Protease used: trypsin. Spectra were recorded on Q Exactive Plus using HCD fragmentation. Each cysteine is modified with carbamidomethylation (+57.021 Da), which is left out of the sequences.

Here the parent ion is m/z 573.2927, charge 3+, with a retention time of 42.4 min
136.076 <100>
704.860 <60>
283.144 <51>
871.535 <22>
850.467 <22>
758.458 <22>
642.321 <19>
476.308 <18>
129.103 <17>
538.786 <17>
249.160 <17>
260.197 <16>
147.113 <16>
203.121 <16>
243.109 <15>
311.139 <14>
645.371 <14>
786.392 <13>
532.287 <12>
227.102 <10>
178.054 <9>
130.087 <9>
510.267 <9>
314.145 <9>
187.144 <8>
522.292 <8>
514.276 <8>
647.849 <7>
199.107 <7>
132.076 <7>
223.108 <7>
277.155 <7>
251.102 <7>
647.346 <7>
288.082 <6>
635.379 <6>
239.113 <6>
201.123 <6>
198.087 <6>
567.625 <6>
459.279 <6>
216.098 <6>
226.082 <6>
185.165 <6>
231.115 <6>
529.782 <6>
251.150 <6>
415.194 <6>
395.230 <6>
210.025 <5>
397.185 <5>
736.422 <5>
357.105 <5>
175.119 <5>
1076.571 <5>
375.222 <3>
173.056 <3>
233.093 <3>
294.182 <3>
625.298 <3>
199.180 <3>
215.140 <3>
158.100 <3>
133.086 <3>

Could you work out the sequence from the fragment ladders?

The precursor appears at m/z 573.2927 with charge 3+; its neutral mass is 1716.856 Da.

y series, read from the C-terminus, beginning at water plus a proton (19.018):
y1 147.113: +128.095 = K
y2 260.197: +113.084 = L/I
y3 375.222: +115.025 = D
y4 522.292: +147.070 = F
y5 635.379: +113.087 = L/I
y6 736.422: +101.043 = T
y7 850.467: +114.045 = N
y9 1076.571: +226.104 = perhaps E + P (order unknown)
Subtract the last y ion from the whole peptide (MH+): 641.29 = an unresolved gap

Stepping through the b ions from the N-terminus, beginning from a proton (1.007):
b2 243.109: +242.102 = perhaps N + Q (order unknown)
b3 314.145: +71.036 = A
b4 415.194: +101.049 = T
b6 642.321: +227.127 = perhaps A + R, or L/I + N, or Q + V (order unknown)

What the steps support is (242.102 Da)AT(227.127 Da)(226.104 Da)NTLFDLK; they leave the rest open. L stands for leucine or isoleucine, which have the same mass.

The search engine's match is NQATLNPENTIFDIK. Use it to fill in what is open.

242.102 = NQ (calculated 242.102)
227.127 = LN (calculated 227.127)
226.104 = PE (calculated 226.095)
Whole peptide: calculated 1716.868 Da, measured 1716.856.

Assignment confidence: high
Annotation: y7 at 850.467 | b6 at 642.321 | y1-H2O at 129.103 | y9²⁺ at 538.786 | y2 at 260.197 | y1 at 147.113 | b2 at 243.109 | y1-NH3 at 130.087 | b5-H2O at 510.267 | b3 at 314.145 | y4 at 522.292 | y5 at 635.379 | prec-NH3³⁺ at 567.625 | b2-NH3 at 226.082 | y9-H2O²⁺ at 529.782 | b4 at 415.194 | b4-H2O at 397.185 | y6 at 736.422 | y9 at 1076.571 | y3 at 375.222 | b6-NH3 at 625.298
Another precursor seems to contribute: FYDGDSYIILHTFK [z=3] - y2 at 294.182 | b2 at 311.139 | y3 at 395.230 | y4 at 532.287 | y5 at 645.371 | y6 at 758.458 | y7 at 871.535